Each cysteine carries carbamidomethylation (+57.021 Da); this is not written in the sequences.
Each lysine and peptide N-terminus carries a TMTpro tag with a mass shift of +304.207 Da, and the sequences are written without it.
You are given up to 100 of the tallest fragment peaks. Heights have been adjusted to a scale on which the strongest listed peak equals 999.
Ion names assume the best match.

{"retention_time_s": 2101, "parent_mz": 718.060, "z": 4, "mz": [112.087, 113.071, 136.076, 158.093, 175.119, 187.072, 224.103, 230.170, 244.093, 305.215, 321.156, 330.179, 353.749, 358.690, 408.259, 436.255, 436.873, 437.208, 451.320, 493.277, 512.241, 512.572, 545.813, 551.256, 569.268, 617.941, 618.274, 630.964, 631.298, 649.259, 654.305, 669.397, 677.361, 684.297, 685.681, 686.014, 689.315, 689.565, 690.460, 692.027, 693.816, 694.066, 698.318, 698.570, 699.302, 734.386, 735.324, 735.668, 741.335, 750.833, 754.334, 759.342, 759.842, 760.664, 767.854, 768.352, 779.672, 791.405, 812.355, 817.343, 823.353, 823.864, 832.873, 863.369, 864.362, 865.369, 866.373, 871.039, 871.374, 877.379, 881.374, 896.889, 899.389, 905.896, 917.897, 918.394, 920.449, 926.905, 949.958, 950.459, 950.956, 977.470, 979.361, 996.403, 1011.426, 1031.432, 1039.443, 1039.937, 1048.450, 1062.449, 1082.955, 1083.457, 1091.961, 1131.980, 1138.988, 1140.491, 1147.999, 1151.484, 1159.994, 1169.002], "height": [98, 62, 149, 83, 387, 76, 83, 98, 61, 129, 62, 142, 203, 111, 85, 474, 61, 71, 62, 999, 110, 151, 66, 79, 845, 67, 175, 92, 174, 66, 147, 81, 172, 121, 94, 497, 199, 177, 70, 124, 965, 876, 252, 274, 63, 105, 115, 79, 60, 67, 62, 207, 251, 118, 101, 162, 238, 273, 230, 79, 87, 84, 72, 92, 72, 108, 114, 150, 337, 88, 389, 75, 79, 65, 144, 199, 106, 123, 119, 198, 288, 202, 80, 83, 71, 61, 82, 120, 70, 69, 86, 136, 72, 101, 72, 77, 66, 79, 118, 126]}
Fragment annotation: {"b2": 493.277, "y5": 569.268, "b1": 436.255, "y1": 175.119, "b6": 791.405, "y7": 812.355, "b8": 977.470, "b15^3 isotope": 631.298, "b4": 677.361, "y13-98^2 isotope": 768.352, "immonium Y": 136.076, "whole tag": 305.215, "y6": 684.297, "b7": 920.449, "b5": 734.386, "y13-98^2": 767.854, "immonium R-17": 112.087, "b15^3": 630.964, "a1": 408.259, "y9-98": 996.403, "y1-17": 158.093, "y8": 979.361, "y5-18": 551.256, "y2-17": 321.156, "internal GGE": 244.093}
Peptide candidates:
  MGPSGGEGMEPERRDS[Phospho]QDGSSYR - 99%
Modified residues: phosphorylation on S16
Formula: C105[13C]7H179N34[15N]2O46PS2
Calculated mass: 2868.2129 Da
Matched intensity: 33%
Bonds covered: 12 of 22
From protein: LIM and SH3 domain protein 1 (LASP1, Q14847)
Protein positions: 131-153
Measured neutral mass: 2868.211 Da

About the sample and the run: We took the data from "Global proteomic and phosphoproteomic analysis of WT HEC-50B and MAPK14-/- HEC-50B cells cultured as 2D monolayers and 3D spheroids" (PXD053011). Sample: Homo sapiens. The sample: strain: HEC-50B; material: cells; time: 12 days culture; extract: phosphopeptides (Fe-NTA enrichment); mixed conditions: wild type and MAPK14 knockout, 2D monolayer and 3D spheroid; fraction: 4. Protease: trypsin. Measured on Orbitrap Exploris 480 (HCD).